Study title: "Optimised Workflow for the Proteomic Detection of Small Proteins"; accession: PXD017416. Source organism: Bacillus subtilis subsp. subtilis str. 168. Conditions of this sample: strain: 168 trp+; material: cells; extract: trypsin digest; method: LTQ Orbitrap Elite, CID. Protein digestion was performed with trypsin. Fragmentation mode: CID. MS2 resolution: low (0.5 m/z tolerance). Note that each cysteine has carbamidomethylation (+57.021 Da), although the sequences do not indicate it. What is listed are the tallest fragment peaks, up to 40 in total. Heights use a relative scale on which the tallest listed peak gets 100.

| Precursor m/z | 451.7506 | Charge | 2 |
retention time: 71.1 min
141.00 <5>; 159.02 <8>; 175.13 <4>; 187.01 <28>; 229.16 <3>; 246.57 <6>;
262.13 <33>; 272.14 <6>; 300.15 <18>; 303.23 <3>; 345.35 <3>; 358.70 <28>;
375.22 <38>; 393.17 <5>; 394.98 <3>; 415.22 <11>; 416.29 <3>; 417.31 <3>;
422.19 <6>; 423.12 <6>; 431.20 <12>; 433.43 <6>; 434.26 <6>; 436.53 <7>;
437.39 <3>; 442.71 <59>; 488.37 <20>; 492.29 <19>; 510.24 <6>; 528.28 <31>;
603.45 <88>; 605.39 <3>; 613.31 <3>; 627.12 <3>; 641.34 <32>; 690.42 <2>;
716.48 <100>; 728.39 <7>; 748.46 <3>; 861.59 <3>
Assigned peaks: 159.02 a2, 175.13 y1, 187.01 b2, 262.13 y2, 272.14 a3, 300.15 b3, 358.70 y6^2, 375.22 y3, 415.22 b4, 416.29 b4 isotope, 442.71 prec-H2O^2, 488.37 y4, 510.24 b5-H2O, 528.28 b5, 603.45 y5, 641.34 b6, 716.48 y6, 728.39 b7
Best hit: GEIDLLSR
Assignment confidence: 0.99
Runners-up: nothing close
Chemical formula: C38H67N11O14
Calculated monoisotopic mass: 901.4869 Da
Bond coverage: 6 of 7
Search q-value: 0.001
From protein: UDP-N-acetylmuramoyl-tripeptide--D-alanyl-D-alanine ligase (murF, P96613)
Precursor neutral mass: 901.487 Da
Stretches of unproven order: G1-E2